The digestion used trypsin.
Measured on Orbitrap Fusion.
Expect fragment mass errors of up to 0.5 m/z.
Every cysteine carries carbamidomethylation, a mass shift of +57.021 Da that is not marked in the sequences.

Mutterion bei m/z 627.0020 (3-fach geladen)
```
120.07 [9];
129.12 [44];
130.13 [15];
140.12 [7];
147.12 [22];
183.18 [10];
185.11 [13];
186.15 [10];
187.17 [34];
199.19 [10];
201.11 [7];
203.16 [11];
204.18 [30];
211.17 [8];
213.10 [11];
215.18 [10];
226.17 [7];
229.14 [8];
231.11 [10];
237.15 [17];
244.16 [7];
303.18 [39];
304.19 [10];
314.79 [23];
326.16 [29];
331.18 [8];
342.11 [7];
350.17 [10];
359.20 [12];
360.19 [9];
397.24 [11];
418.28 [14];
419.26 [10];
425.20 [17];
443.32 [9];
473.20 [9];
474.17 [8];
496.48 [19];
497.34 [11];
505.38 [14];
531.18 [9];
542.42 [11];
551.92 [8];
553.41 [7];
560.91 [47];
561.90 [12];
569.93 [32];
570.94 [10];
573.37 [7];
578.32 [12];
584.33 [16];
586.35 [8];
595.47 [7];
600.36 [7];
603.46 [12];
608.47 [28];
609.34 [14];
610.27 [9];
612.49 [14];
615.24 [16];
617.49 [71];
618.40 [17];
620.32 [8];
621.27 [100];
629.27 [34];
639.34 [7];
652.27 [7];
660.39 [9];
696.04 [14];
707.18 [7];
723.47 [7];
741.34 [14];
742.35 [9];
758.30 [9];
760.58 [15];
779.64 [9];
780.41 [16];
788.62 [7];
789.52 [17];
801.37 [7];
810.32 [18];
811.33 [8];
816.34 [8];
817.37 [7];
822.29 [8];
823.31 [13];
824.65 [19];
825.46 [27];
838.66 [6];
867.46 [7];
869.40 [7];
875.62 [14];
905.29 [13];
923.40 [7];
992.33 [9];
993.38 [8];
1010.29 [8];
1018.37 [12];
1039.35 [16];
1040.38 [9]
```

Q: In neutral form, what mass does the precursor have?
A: It comes to 1877.984 Da, via (m/z − 1.00728) × 3.

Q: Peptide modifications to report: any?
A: Negative.

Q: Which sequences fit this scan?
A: ETEELRHDKIPLDVGK (firm)

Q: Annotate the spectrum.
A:
129.12	y1-H2O
147.12	y1
187.17	y2-NH3
203.16	a2
204.18	y2
213.10	b2-H2O
231.11	b2
303.18	y3
342.11	b3-H2O
418.28	y4
531.18	y5
560.91	b9-H2O^2 or y10^2
569.93	b9^2
584.33	b5-H2O or y15^3
617.49	b10-H2O^2
621.27	precursor-H2O^3
639.34	y11^2
696.04	y12^2
723.47	y7-H2O
741.34	y7 or b6-NH3
758.30	b6
760.58	y13^2
838.66	b14^2
869.40	y8
875.62	y15^2

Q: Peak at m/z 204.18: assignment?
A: The ion y2 gives the peak at m/z 204.18; it corresponds to the last 2 residues (GK), charge 1+.

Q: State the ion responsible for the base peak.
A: Peak m/z 621.27 -> precursor-H2O^3: the whole peptide after loss of water.